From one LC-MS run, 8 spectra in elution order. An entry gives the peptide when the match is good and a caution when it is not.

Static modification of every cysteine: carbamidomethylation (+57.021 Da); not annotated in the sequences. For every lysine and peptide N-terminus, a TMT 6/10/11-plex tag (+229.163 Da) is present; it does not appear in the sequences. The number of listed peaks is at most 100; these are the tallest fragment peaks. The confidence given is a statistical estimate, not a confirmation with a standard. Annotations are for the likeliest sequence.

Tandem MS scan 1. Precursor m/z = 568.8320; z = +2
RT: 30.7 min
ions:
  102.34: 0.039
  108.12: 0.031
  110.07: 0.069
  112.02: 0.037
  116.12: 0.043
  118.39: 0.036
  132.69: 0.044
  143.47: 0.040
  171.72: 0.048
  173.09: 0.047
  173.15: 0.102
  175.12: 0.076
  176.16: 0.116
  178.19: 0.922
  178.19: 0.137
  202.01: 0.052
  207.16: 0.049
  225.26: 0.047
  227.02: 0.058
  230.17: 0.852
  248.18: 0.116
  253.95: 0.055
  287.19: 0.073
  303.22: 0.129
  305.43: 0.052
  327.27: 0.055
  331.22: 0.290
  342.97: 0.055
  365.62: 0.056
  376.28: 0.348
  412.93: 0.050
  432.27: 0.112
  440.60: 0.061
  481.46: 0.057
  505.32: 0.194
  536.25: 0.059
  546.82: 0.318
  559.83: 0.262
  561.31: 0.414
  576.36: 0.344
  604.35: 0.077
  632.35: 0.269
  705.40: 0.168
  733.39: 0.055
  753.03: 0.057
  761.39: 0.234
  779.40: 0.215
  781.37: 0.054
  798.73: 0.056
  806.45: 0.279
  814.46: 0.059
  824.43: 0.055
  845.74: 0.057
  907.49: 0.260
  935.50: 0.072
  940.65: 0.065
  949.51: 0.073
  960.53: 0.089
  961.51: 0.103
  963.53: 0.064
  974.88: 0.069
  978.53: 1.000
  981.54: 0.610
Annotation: 175.12 [y1] | 432.27 [y3] | 331.22 [b1] | 604.35 [b4] | 705.40 [b5] | 806.45 [b6] | 303.22 [a1] | 576.36 [a4] | 559.83 [prec-H2O++] | 230.17 [whole tag]
Leading candidate: TATTTTRR, probability 30%

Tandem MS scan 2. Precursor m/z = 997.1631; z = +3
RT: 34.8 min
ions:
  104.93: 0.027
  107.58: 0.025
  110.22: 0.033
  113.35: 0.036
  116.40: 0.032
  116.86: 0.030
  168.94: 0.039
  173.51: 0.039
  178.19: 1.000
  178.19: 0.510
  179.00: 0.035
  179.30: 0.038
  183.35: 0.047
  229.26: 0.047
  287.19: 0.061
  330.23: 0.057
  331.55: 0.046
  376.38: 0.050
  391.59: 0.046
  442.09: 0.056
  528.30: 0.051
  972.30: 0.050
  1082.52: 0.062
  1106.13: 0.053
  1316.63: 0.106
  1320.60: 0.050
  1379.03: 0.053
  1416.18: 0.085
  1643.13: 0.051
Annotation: no assignments
Leading candidate: unidentified

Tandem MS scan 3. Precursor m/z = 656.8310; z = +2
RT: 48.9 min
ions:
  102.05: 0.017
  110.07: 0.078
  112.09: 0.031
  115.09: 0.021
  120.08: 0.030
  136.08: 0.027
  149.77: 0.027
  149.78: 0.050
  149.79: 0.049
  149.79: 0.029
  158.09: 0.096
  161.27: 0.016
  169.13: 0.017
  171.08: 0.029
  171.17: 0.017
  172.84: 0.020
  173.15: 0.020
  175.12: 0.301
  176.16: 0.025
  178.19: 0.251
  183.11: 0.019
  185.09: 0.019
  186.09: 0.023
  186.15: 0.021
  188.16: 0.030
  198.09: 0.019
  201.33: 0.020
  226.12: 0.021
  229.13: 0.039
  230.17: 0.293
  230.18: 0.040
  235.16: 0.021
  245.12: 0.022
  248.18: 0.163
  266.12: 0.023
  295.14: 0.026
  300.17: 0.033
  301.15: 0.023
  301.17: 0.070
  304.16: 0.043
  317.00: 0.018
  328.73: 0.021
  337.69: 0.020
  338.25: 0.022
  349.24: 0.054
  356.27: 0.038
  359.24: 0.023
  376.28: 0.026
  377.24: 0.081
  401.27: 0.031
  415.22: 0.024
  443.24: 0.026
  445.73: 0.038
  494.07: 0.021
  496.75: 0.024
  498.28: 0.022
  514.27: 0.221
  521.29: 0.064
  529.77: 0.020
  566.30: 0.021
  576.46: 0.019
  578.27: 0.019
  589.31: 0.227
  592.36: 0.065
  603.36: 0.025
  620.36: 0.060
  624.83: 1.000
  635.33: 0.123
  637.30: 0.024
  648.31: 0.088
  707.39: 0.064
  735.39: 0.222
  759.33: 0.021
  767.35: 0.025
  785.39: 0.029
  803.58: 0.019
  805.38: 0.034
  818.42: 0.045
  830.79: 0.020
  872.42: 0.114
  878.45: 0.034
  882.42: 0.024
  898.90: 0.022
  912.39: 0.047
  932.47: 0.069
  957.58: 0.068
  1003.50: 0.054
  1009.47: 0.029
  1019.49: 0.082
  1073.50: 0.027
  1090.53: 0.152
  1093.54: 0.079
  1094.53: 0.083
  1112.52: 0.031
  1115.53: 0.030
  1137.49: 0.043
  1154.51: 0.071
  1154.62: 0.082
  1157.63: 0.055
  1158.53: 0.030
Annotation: 175.12 [y1] | 578.27 [y5] | 377.24 [b1] | 521.29 [b3] | 620.36 [b4] | 735.39 [b5] | 882.42 [b6] | 158.09 [y1-NH3] | 229.13 [y2-NH3] | 300.17 [y3-NH3] | 514.27 [y5-CH4SO] | 785.39 [y8-CH4SO] | 872.42 [y9-CH4SO] | 818.42 [b6-CH4SO] | 932.47 [b7-CH4SO] | 1003.50 [b8-CH4SO] | 349.24 [a1] | 592.36 [a4] | 707.39 [a5] | 624.83 [prec-CH4SO++] | 648.31 [prec-NH3++] | 112.09 [imm(R-NH3)] | 120.08 [imm(F)] | 230.17 [whole tag]
Leading candidate: FSGVDM(+15.99)NAAR, probability 65%

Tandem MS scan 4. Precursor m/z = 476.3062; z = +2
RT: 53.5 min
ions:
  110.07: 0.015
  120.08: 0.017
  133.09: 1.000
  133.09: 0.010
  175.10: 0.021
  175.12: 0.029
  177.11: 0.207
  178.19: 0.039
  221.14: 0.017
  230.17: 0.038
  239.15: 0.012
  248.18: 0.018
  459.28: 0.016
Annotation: no assignments
Leading candidate: no reliable match

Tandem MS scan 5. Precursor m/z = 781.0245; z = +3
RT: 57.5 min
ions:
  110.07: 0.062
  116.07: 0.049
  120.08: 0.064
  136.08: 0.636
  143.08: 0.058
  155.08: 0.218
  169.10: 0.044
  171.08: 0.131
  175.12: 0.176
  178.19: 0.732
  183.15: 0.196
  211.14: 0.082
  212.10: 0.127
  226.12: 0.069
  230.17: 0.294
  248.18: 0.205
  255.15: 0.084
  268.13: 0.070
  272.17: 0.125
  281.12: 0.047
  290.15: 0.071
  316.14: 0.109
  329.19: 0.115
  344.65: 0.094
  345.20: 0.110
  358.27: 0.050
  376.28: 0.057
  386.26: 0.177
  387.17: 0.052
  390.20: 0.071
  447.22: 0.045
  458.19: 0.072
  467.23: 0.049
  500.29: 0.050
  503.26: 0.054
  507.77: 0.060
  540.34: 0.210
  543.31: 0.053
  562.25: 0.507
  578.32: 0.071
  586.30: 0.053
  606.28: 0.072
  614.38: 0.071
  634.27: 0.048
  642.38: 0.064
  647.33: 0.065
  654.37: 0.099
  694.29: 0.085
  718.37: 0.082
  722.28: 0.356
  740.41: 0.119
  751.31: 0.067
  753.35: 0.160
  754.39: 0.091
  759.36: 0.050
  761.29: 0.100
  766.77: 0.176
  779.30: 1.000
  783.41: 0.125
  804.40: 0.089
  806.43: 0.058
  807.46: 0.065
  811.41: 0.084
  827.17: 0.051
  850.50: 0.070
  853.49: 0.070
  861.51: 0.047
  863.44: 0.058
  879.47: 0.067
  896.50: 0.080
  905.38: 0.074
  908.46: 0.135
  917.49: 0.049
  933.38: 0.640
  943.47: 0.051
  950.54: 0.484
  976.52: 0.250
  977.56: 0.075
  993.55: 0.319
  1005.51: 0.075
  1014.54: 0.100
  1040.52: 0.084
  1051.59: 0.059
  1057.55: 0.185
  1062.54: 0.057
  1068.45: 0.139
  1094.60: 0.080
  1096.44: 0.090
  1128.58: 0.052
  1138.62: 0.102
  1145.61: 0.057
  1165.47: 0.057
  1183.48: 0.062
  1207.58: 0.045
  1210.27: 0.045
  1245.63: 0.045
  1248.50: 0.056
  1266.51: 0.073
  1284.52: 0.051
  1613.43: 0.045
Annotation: no assignments
Leading candidate: not identified

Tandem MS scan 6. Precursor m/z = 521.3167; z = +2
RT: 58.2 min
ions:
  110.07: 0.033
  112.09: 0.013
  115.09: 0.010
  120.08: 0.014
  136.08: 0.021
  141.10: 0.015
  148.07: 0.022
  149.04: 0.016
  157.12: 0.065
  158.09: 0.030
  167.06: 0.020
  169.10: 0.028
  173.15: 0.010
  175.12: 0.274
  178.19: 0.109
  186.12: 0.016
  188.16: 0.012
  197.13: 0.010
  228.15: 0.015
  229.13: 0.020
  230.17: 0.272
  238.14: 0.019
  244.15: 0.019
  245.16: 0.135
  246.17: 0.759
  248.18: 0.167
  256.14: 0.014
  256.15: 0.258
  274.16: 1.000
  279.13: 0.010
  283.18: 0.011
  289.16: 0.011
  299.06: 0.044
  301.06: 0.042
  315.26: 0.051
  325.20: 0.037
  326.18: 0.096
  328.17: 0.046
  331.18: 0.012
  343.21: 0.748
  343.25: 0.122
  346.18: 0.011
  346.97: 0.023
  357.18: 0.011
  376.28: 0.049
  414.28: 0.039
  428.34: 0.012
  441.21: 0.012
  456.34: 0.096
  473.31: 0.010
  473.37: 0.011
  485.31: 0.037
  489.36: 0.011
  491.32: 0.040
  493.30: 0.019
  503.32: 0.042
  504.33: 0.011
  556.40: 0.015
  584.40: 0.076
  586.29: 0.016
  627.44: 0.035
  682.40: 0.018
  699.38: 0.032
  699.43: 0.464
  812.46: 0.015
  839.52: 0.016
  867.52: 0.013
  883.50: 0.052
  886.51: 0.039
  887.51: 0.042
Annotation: 175.12 [y1] | 343.21 [y3] | 586.29 [y5] | 699.38 [y6] | 343.25 [b1] | 456.34 [b2] | 584.40 [b3] | 699.43 [b4] | 867.52 [b6] | 158.09 [y1-NH3] | 229.13 [y2-NH3] | 325.20 [y3-H2O] | 326.18 [y3-NH3] | 441.21 [y4-NH3] | 682.40 [b4-NH3] | 315.26 [a1] | 428.34 [a2] | 556.40 [a3] | 839.52 [a6] | 357.18 [internal-LQD] | 112.09 [imm(R-NH3)] | 230.17 [whole tag]
Leading candidate: LLQDPAR, probability 55%

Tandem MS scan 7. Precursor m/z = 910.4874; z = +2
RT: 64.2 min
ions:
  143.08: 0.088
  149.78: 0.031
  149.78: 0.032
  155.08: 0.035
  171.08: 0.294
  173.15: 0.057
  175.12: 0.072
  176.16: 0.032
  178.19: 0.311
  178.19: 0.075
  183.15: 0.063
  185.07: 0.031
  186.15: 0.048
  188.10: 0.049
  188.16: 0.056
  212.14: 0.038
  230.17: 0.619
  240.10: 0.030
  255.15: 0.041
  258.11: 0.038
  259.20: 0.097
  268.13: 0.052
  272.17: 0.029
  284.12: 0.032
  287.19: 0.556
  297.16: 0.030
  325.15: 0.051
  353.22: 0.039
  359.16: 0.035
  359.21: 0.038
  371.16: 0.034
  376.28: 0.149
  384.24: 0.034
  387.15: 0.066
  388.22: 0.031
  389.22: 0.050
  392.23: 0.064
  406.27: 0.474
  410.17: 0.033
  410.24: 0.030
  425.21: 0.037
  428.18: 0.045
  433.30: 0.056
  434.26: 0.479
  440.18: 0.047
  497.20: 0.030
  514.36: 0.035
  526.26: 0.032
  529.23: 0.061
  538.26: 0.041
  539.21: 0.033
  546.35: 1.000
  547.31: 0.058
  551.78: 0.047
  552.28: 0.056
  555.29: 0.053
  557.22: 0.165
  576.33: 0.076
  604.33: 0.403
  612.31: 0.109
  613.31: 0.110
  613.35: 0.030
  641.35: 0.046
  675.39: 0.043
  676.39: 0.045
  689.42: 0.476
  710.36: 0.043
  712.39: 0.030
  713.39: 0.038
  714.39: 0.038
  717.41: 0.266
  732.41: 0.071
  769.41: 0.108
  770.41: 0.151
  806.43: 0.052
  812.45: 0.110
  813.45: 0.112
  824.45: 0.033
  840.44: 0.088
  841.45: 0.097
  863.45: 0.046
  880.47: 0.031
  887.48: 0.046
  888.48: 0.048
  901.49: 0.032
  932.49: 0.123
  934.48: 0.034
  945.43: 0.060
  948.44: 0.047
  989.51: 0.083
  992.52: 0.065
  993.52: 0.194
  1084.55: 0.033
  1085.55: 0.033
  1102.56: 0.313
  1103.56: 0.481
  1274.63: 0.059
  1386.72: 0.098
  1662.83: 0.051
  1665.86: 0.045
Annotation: no assignments
Leading candidate: unassigned

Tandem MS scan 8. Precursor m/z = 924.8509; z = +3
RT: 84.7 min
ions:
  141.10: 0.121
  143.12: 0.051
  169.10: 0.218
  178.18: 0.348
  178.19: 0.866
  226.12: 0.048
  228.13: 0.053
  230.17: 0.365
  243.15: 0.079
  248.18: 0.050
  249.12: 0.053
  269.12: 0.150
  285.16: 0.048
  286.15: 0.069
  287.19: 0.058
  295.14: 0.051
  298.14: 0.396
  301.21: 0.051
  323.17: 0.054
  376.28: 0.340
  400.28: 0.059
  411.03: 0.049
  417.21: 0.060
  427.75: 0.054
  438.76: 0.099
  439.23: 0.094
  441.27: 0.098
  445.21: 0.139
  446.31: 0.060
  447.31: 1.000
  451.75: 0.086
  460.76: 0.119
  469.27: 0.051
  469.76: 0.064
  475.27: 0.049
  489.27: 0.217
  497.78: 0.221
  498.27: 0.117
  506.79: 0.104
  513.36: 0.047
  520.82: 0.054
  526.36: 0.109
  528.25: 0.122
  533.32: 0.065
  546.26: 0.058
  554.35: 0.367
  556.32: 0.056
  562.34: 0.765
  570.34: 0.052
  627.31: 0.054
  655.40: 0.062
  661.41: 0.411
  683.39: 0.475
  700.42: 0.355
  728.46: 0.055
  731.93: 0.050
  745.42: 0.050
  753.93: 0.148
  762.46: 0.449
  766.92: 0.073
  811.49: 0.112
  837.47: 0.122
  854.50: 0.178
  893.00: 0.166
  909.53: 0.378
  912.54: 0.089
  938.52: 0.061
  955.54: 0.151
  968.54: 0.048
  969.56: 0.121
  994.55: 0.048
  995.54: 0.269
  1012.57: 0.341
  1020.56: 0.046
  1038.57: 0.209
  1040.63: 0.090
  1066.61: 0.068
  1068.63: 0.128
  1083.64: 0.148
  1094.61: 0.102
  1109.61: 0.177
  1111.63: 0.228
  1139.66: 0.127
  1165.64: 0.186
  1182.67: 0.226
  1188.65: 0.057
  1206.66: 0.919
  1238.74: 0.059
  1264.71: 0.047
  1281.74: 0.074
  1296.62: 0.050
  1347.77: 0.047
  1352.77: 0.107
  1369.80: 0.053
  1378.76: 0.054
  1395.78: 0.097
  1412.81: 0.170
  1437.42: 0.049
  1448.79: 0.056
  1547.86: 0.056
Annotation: no assignments
Leading candidate: unassigned

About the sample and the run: Sampled organism(s): Homo sapiens. The study examines how exposure to conventional glucose-based peritoneal dialysis fluid changes the proteome of peritoneal vascular endothelium. Omental arterioles were micro-dissected from biopsies of children on peritoneal dialysis and of age-matched controls with normal renal function, then compared by TMT multiplexed proteomics; a parallel in vitro endothelial cell model tested dialysis fluid with and without alanyl-glutamine. Micro-dissected arteriolar rings lysed in urea/thiourea/CHAPS buffer, FASP tryptic digestion, TMT 10-plex labelling, pooled, high-pH reverse-phase offline fractionation, low-pH nano-LC-MS/MS with data-dependent top-15 HCD on Orbitrap. Digestion: trypsin. Spectra were acquired by HCD fragmentation; the instrument was Q Exactive.